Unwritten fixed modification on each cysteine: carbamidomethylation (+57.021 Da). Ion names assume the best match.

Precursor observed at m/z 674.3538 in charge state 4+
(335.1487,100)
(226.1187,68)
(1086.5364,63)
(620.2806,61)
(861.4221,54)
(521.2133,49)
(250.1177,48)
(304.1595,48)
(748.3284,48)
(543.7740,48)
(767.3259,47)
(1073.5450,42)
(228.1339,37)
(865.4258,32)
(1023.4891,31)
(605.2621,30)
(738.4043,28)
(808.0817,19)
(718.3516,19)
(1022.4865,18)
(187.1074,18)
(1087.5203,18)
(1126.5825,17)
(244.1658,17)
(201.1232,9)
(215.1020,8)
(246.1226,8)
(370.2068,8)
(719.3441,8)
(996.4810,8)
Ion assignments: 187.11 [int(DV-CO)]; 215.10 [int(DV)]; 226.12 [int(PQ)]; 228.13 [b3]; 335.15 [y2]; 370.21 [b5]; 521.21 [y4]; 543.77 [y9²⁺]; 620.28 [y5]; 861.42 [y7]; 1086.54 [y9]
Proposed peptide: GAVAALVEREVADVDLPQLQVADCR
Chance of being right: 90%
Calculated mass: 2693.3807 Da
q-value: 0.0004
Organism: Pseudomonas putida
Observed mass: 2693.386 Da

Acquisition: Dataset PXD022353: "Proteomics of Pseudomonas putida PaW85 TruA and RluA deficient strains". The sample originates from Pseudomonas putida KT2440. For digestion, trypsin was used. Measurements were performed with LTQ Orbitrap XL as the instrument.